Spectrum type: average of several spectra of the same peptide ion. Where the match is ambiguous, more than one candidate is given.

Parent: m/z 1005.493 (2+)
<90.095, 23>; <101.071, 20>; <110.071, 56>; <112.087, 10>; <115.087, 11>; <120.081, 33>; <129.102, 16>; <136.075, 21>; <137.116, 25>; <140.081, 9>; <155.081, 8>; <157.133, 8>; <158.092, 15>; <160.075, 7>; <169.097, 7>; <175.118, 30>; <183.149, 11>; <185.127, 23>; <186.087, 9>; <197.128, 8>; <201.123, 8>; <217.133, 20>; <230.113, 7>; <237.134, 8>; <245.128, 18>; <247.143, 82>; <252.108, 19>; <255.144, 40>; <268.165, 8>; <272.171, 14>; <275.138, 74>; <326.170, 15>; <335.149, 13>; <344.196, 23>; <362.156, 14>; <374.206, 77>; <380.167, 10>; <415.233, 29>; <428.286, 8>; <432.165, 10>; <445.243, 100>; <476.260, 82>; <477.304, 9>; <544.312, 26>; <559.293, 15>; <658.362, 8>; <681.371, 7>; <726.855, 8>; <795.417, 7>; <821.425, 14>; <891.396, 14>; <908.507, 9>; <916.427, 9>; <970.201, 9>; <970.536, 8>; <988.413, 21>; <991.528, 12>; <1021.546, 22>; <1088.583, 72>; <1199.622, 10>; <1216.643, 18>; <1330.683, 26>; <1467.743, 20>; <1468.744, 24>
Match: IAQEDCR[Label:13C(6)15N(4)]YGFLLDGFPR
Estimated confidence: strong
Could also be: -
Modified residues: a heavy SILAC label on R7
Monoisotopic mass: 2008.9705 Da
Matched intensity: 23%
Bonds covered: 5 of 16
Residues the ladder does not order: I1-A2, Q3-Y8, G9-D13, G14-F15
Ions assigned: 101.071: Imm-Q; 112.087: Imm-R-NH3; 120.081: Imm-F; 136.075: Imm-Y; 157.133: a2; 158.092: y1-NH3; 175.118: y1; 185.127: b2; 255.144: y2-NH3; 272.171: y2; 476.260: y4; 1021.546: y9

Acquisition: The sample derives from Escherichia coli. Spectra were acquired by HCD fragmentation.